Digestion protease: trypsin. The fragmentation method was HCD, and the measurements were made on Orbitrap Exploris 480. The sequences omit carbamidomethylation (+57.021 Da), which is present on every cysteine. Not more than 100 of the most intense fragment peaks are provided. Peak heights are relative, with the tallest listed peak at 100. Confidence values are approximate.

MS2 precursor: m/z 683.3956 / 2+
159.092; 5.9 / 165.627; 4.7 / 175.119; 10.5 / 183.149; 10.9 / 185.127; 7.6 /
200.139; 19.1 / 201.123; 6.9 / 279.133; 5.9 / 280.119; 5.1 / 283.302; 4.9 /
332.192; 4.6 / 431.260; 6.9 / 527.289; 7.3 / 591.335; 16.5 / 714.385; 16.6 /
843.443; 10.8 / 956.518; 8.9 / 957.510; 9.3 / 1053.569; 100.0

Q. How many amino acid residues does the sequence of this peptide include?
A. 13 residues.

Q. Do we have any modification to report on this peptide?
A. None.

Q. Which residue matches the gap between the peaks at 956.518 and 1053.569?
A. The interval measures 97.051 and matches proline (P), residue mass 97.053.

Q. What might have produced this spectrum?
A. LAKPLEGAVQPSR, confident

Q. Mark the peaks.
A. y1 = 175.119; b2 = 185.127; int AK = 200.139; b9-H2O(2+) = 431.260; y10(2+) = 527.289; y11(2+) = 591.335; y7 = 714.385; y8 = 843.443; y9 = 956.518; y10 = 1053.569